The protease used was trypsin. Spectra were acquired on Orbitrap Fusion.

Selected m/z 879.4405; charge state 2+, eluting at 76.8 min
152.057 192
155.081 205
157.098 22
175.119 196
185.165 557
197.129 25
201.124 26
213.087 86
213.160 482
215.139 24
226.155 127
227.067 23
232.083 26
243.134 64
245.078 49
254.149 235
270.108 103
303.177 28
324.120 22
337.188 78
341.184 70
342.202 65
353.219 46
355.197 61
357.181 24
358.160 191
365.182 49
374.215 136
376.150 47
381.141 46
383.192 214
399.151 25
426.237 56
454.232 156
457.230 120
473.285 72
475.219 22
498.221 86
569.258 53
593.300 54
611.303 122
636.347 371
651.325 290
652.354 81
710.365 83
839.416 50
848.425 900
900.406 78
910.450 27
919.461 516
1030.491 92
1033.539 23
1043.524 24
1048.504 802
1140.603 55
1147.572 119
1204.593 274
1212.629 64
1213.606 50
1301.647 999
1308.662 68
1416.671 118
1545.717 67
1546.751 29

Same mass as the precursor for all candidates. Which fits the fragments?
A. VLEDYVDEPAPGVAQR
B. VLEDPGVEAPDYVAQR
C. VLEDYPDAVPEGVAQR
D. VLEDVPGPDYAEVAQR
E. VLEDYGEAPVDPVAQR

Answer: B
Matched b and y ion counts: 11 for A, 21 for B, 11 for C, 13 for D and 11 for E.

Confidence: 0.99
Annotated peaks:
155.081 → PG internal
157.098 → GV internal
175.119 → y1
185.165 → a2
213.087 → DP internal
213.160 → b2
215.139 → LE-CO internal
227.067 → ED-H2O internal
243.134 → LE internal
245.078 → ED internal
254.149 → PGV internal
270.108 → DPG internal
303.177 → y2
342.202 → b3
358.160 → LED internal
374.215 → y3
376.150 → PDY internal
383.192 → PGVE internal
399.151 → EDPG internal
454.232 → PGVEA internal
457.230 → b4
473.285 → y4
475.219 → PDYV internal
611.303 → b6
636.347 → y5
651.325 → y12++
710.365 → b7
839.416 → b8
848.425 → y7
910.450 → b9
919.461 → y8
1030.491 → y9-H2O
1048.504 → y9
1147.572 → y10
1204.593 → y11
1301.647 → y12
1416.671 → y13
1545.717 → y14